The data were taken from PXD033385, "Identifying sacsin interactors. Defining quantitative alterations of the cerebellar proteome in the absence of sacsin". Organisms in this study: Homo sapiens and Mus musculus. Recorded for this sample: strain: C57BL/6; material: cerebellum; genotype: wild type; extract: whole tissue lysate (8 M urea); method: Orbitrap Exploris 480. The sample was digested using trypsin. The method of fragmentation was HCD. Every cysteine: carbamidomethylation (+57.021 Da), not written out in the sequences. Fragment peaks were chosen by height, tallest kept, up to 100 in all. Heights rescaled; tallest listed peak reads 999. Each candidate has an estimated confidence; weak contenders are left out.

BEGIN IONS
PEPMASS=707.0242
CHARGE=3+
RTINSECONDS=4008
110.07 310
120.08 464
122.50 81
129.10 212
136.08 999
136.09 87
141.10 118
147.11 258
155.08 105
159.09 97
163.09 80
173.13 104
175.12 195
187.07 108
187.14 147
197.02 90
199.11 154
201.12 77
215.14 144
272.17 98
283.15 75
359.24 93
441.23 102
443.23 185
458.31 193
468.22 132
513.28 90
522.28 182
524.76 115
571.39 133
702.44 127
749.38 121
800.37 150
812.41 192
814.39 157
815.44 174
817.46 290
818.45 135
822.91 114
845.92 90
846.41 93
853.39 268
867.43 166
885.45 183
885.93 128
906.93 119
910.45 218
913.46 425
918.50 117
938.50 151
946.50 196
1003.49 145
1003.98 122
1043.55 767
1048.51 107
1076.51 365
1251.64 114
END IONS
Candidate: IWEDRNVYPEDMIVALR, high, 99%
Mods: none
Chemical formula: C95H147N25O28S
Calculated mass: 2118.0568 Da
Mass error: -2.8 ppm
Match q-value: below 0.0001
Protein's organism: Mus musculus
Order taken from the database: D4-N6, A15-L16
Annotated peaks:
imm. Y 136.08
y9 1043.55
b7 913.46
b8 1076.51
y7 817.46
y15++ 910.45
y8 946.50
y1 175.12
y4 458.31
a7 885.45
y9++ 522.28
b6 814.39
y16++ 1003.49
y5 571.39
y6 702.44
a2 272.17
imm. W 159.09
y3 359.24
y9-H2O++ 513.28
y14++ 845.92